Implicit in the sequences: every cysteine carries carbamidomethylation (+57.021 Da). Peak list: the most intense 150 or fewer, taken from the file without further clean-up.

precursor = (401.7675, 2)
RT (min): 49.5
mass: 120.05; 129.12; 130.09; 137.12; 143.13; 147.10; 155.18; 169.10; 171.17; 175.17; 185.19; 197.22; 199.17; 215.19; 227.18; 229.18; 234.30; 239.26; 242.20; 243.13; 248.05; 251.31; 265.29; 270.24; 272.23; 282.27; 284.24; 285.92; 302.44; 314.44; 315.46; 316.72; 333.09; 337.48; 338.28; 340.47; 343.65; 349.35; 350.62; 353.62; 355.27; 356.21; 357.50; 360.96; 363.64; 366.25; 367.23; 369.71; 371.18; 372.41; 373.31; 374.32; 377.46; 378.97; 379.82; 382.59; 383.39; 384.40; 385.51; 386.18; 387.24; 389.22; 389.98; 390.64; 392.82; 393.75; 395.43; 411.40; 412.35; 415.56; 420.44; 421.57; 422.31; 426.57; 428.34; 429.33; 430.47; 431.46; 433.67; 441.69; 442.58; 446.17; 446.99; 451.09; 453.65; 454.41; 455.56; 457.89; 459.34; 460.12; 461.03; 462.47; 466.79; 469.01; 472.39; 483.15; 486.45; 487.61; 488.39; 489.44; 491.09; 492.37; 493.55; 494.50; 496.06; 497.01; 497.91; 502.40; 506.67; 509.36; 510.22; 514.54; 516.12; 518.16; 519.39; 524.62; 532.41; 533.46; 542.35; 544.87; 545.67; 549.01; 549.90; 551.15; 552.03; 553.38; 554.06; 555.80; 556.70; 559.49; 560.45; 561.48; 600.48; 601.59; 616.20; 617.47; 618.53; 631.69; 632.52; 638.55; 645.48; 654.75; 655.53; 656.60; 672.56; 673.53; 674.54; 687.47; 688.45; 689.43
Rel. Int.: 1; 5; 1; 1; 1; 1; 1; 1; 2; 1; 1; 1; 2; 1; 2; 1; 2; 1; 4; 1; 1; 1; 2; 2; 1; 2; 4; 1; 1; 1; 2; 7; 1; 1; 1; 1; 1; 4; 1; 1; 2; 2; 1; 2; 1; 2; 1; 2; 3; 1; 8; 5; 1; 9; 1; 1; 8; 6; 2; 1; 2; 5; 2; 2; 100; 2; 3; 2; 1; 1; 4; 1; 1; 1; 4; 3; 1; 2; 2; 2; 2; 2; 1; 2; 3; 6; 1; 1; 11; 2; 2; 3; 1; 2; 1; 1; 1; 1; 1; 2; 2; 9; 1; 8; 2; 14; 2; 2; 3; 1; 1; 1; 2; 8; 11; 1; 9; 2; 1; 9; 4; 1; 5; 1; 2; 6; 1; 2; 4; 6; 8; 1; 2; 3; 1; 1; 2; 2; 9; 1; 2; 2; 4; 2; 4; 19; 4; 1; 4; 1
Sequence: GLIVAPPK(+8) (95%)
Mods: a heavy SILAC label on K8 | Calculated monoisotopic mass: 801.5204 Da | Precursor mass error: +0.1 ppm | Share of listed intensity explained: 29% | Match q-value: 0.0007 | Taxon: Staphylococcus aureus | Precursor neutral mass: 801.520 Da | Residues whose order the peaks leave open: G1-L2, P6-K8
Peaks accounted for:
* 284.24 = b3
* 349.35 = y3
* 383.39 = b4
* 392.82 = prec-H2O(2+)
* 420.44 = y4
* 421.57 = y4+i
* 454.41 = b5
* 455.56 = b5+i
* 519.39 = y5
* 632.52 = y6

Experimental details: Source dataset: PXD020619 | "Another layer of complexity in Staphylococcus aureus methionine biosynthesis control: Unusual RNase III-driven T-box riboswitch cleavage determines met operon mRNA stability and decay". The sample is from Staphylococcus aureus subsp. aureus str. Newman. Protease used: trypsin. Fragmentation: CID. The fragment scans are low resolution (about ±0.5 m/z).